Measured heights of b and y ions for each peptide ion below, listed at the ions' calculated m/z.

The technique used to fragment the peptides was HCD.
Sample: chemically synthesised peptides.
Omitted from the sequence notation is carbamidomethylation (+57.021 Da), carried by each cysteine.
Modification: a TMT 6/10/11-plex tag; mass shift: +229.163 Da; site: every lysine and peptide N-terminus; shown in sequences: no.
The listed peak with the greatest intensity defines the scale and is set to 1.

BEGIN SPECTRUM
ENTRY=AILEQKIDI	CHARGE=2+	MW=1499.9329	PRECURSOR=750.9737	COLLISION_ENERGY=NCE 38
"n","m/z","Relative","label"
"1","301.207","0.59","b1"
"2","414.291","0.47","b2"
"3","527.375","0.23","b3"
"4","571.371","0.45","b6++"
"5","627.913","0.23","b7++"
"6","656.418","0.27","b4"
"7","685.426","1.00","b8++"
"8","717.471","0.10","y4"
"9","784.477","0.12","b5"
"10","845.529","0.10","y5"
"11","974.572","0.14","y6"
"12","1087.656","0.15","y7"
"13","1200.740","0.09","y8"
END SPECTRUM

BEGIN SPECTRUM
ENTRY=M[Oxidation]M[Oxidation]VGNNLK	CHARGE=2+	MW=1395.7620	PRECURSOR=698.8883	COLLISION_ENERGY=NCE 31
"n","m/z","Relative","label"
"1","376.276","0.93","y1"
"2","377.206","0.61","b1"
"3","489.360","0.35","y2"
"4","524.241","0.20","b2"
"5","603.403","0.33","y3"
"6","623.309","0.31","b3"
"7","680.331","0.07","b4"
"8","717.446","0.19","y4"
"9","774.467","1.00","y5"
"10","794.374","0.07","b5"
"11","873.536","0.46","y6"
"12","908.417","0.17","b6"
"13","1020.571","0.35","y7"
"14","1021.501","0.22","b7"
END SPECTRUM

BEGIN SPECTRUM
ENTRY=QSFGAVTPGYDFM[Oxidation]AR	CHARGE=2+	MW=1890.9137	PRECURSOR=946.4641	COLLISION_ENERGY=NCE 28
"n","m/z","Relative","label"
"1","175.119","0.24","y1"
"2","246.156","0.09","y2"
"3","358.229","0.80","b1"
"4","445.261","0.42","b2"
"5","486.716","0.02","y8++"
"6","540.260","0.60","y4"
"7","592.329","0.32","b3"
"8","649.351","0.19","b4"
"9","655.287","0.04","y5"
"10","720.388","0.48","b5"
"11","819.456","0.68","b6"
"12","875.372","0.02","y7"
"13","920.504","1.00","b7"
"14","972.424","0.35","y8"
"15","1073.472","0.19","y9"
"16","1172.541","0.06","y10"
"17","1237.641","0.09","b10"
"18","1243.578","0.03","y11"
"19","1300.599","0.07","y12"
"20","1352.668","0.24","b11"
"21","1447.667","0.04","y13"
"22","1534.699","0.06","y14"
END SPECTRUM

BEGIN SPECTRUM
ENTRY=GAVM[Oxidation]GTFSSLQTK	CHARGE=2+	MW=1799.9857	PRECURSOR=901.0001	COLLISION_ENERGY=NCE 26
"n","m/z","Relative","label"
"1","287.192","0.21","b1"
"2","358.229","0.69","b2"
"3","376.276","0.91","y1"
"4","457.297","1.00","b3"
"5","477.323","0.90","y2"
"6","604.333","0.36","b4"
"7","605.382","0.59","y3"
"8","661.354","0.13","b5"
"9","718.466","0.30","y4"
"10","762.402","0.28","b6"
"11","805.498","0.42","y5"
"12","909.470","0.29","b7"
"13","996.502","0.22","b8"
"14","1039.599","0.57","y7"
"15","1083.534","0.17","b9"
"16","1140.646","0.17","y8"
"17","1196.618","0.31","b10"
"18","1197.668","0.68","y9"
"19","1324.677","0.29","b11"
"20","1344.703","0.42","y10"
"21","1425.724","0.26","b12"
"22","1443.771","0.31","y11"
"23","1514.809","0.10","y12"
END SPECTRUM

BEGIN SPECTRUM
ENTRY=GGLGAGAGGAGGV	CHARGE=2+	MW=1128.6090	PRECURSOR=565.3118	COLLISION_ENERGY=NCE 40
"n","m/z","Relative","label"
"1","118.086","0.24","y1"
"2","175.108","0.21","y2"
"3","232.129","0.14","y3"
"4","287.192","0.03","b1"
"5","303.166","0.02","y4"
"6","344.213","0.07","b2"
"7","457.297","0.13","b3"
"8","514.319","0.28","b4"
"9","585.356","0.28","b5"
"10","642.377","1.00","b6"
"11","713.414","0.23","b7"
"12","770.436","0.21","b8"
"13","827.457","0.46","b9"
"14","898.494","0.08","b10"
"15","955.516","0.04","b11"
"16","1012.537","0.03","b12"
END SPECTRUM

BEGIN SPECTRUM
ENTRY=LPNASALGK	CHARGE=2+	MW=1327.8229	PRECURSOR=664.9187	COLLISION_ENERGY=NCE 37
"n","m/z","Relative","label"
"1","343.254","0.84","b1"
"2","376.276","0.12","y1"
"3","433.297","0.40","y2"
"4","440.307","0.02","b2"
"5","493.795","0.04","y8++"
"6","546.381","0.25","y3"
"7","554.350","0.05","b3"
"8","617.418","0.17","y4"
"9","625.387","0.07","b4"
"10","704.450","0.21","y5"
"11","712.419","0.07","b5"
"12","775.488","0.15","y6"
"13","783.456","0.08","b6"
"14","889.530","0.10","y7"
"15","896.540","0.06","b7"
"16","953.562","0.03","b8"
"17","986.583","1.00","y8"
END SPECTRUM

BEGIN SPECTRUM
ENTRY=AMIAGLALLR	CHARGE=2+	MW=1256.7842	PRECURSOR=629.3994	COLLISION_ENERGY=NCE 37
"n","m/z","Relative","label"
"1","175.119","0.89","y1"
"2","288.203","0.06","y2"
"3","301.207","0.49","b1"
"4","401.287","0.04","y3"
"5","432.248","0.44","b2"
"6","472.324","0.07","y4"
"7","545.332","0.28","b3"
"8","585.408","0.03","y5"
"9","616.369","0.22","b4"
"10","642.430","0.17","y6"
"11","673.390","0.65","b5"
"12","713.467","0.35","y7"
"13","786.474","0.51","b6"
"14","826.551","0.31","y8"
"15","857.512","1.00","b7"
"16","957.591","0.45","y9"
"17","970.596","0.41","b8"
"18","1083.680","0.16","b9"
END SPECTRUM

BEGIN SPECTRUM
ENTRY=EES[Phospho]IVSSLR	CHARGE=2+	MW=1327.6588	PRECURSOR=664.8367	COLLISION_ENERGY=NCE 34
"n","m/z","Relative","label"
"1","175.119","1.00","y1"
"2","288.203","0.16","y2"
"3","359.213","0.35","b1"
"4","375.235","0.22","y3"
"5","462.267","0.44","y4"
"6","488.255","0.41","b2"
"7","561.336","0.26","y5"
"8","655.254","0.04","b3"
"9","674.420","0.46","y6"
"10","867.406","0.10","b5"
END SPECTRUM

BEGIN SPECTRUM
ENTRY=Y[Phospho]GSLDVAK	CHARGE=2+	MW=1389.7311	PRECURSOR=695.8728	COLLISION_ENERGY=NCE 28
"n","m/z","Relative","label"
"1","376.276","0.45","y1"
"2","447.313","0.28","y2"
"3","473.200","0.16","b1"
"4","530.221","0.05","b2"
"5","546.381","1.00","y3"
"6","661.408","0.13","y4"
"7","730.337","0.10","b4"
"8","774.492","0.04","y5"
"9","845.364","0.72","b5"
"10","861.524","0.04","y6"
"11","918.546","0.09","y7"
"12","944.433","0.13","b6"
"13","1015.470","0.12","b7"
END SPECTRUM

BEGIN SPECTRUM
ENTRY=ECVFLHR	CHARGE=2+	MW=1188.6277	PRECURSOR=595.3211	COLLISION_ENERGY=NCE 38
"n","m/z","Relative","label"
"1","175.119","1.00","y1"
"2","312.178","0.12","y2"
"3","359.213","0.19","b1"
"4","425.262","0.06","y3"
"5","508.265","0.06","b6++"
"6","519.243","0.20","b2"
"7","572.330","0.07","y4"
"8","618.312","0.36","b3"
"9","671.399","0.05","y5"
"10","765.380","0.62","b4"
"11","831.429","0.16","y6"
"12","878.464","0.49","b5"
"13","1015.523","0.10","b6"
END SPECTRUM

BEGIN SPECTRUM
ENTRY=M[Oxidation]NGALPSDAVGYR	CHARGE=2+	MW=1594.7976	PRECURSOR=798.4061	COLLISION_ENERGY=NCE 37
"n","m/z","Relative","label"
"1","175.119","0.31","y1"
"2","338.182","0.03","y2"
"3","377.206","0.04","b1"
"4","395.204","0.07","y3"
"5","491.249","0.03","b2"
"6","494.272","0.05","y4"
"7","548.270","0.05","b3"
"8","565.309","1.00","y5"
"9","619.307","0.09","b4"
"10","680.336","0.04","y6"
"11","732.391","0.17","b5"
"12","767.368","0.02","y7"
"13","864.421","0.36","y8"
"14","977.505","0.12","y9"
"15","1031.503","0.05","b8"
"16","1048.542","0.06","y10"
"17","1102.540","0.03","b9"
"18","1105.564","0.12","y11"
"19","1219.607","0.22","y12"
"20","1258.630","0.01","b11"
END SPECTRUM

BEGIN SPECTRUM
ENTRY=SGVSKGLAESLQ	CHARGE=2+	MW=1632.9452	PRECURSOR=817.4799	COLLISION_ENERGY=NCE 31
"n","m/z","Relative","label"
"1","147.076","0.48","y1"
"2","260.160","0.06","y2"
"3","317.202","0.09","b1"
"4","374.224","0.05","b2"
"5","473.292","0.12","b3"
"6","487.805","0.07","b6++"
"7","544.347","0.24","b7++"
"8","560.324","0.05","b4"
"9","579.866","0.27","b8++"
"10","644.387","0.77","b9++"
"11","660.356","0.03","y6"
"12","687.903","1.00","b10++"
"13","744.445","0.84","b11++"
"14","917.582","0.04","b5"
"15","974.604","0.02","b6"
"16","1074.636","0.03","y8"
"17","1087.688","0.04","b7"
"18","1158.725","0.03","b8"
"19","1161.668","0.07","y9"
"20","1287.767","0.02","b9"
"21","1317.758","0.04","y11"
"22","1374.799","0.03","b10"
END SPECTRUM

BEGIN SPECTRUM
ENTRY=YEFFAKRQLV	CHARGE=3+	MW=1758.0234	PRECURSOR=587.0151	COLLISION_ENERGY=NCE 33
"n","m/z","Relative","label"
"1","118.086","0.11","y1"
"2","231.170","0.22","y2"
"3","359.229","0.06","y3"
"4","393.234","0.25","b1"
"5","436.798","0.10","y5++"
"6","472.316","0.07","y6++"
"7","515.330","0.13","y4"
"8","522.276","0.68","b2"
"9","545.850","0.12","y7++"
"10","619.385","1.00","y8++"
"11","622.858","0.75","b6++"
"12","669.345","0.70","b3"
"13","683.906","0.43","y9++"
"14","700.908","0.17","b7++"
"15","816.413","0.26","b4"
END SPECTRUM